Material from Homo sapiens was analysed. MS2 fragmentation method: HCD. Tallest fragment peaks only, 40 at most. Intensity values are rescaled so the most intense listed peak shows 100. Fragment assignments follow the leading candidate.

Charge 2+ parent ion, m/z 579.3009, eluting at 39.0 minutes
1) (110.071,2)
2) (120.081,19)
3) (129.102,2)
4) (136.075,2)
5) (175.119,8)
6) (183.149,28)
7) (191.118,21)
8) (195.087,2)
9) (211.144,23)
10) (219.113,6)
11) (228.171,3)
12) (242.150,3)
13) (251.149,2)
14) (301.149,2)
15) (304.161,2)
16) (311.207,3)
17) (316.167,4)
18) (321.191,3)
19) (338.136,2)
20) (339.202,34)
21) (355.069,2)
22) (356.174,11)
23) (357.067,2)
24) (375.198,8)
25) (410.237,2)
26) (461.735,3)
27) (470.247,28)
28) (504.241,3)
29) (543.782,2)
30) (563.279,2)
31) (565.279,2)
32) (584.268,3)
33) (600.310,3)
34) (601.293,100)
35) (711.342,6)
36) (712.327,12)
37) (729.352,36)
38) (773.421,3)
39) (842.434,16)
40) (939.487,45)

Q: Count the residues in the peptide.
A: Its length is 10 residues.

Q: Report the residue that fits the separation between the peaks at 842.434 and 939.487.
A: That is a gap of 97.053, so it matches proline (P) (residue mass 97.053).

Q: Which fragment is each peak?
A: imm. F at 120.081, y_1 at 175.119, int PL-CO at 183.149, a_2 at 191.118, int PL at 211.144, b_2 at 219.113, int LQ at 242.150, y_5^2 at 301.149, y_2 at 304.161, b_3 at 316.167, int PLQ at 339.202, y_6-H2O^2 at 356.174, y_3 at 375.198, y_8-NH3^2 at 461.735, y_8^2 at 470.247, y_4 at 504.241, y_9^2 at 543.782, y_5-NH3 at 584.268, y_5 at 601.293, y_6-H2O at 711.342, y_6-NH3 at 712.327, y_6 at 729.352, y_7 at 842.434, y_8 at 939.487

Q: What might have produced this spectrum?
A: AFPLQPEAQ(+0.98)R - high

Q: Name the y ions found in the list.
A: y1, y2, y3, y4, y5, y6, y7, y8 and y9.

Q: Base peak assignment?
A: m/z 601.293 is due to y_5, that is, the last 5 residues (PEAQR), charge 1+.

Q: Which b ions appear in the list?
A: b2 and b3.